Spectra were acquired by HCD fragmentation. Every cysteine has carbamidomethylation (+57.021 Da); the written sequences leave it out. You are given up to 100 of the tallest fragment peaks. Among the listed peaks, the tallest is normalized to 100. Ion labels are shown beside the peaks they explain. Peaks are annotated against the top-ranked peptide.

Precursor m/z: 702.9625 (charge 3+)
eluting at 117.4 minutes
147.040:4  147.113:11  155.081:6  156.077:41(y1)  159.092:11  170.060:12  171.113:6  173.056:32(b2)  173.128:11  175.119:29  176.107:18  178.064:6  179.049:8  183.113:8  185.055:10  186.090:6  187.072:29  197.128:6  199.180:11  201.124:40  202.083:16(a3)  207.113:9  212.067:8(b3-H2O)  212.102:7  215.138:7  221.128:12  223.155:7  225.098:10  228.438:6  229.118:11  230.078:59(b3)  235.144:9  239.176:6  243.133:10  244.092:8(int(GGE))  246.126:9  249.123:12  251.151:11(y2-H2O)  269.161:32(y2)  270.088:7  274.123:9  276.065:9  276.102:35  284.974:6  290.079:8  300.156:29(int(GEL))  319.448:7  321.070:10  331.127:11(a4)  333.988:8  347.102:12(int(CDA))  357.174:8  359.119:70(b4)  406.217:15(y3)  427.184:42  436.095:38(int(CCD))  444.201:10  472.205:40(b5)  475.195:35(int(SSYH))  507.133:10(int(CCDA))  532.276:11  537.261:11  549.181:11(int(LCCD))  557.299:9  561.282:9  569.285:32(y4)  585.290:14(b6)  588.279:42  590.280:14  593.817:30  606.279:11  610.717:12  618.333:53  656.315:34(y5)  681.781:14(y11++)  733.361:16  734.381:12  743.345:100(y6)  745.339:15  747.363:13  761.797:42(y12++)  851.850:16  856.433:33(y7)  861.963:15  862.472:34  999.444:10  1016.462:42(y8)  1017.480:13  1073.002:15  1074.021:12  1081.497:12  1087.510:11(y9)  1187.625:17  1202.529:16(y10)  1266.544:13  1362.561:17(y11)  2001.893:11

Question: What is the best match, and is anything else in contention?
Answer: DGGELLCCDACISSYHIH
Confidence: 99%
Close rivals: none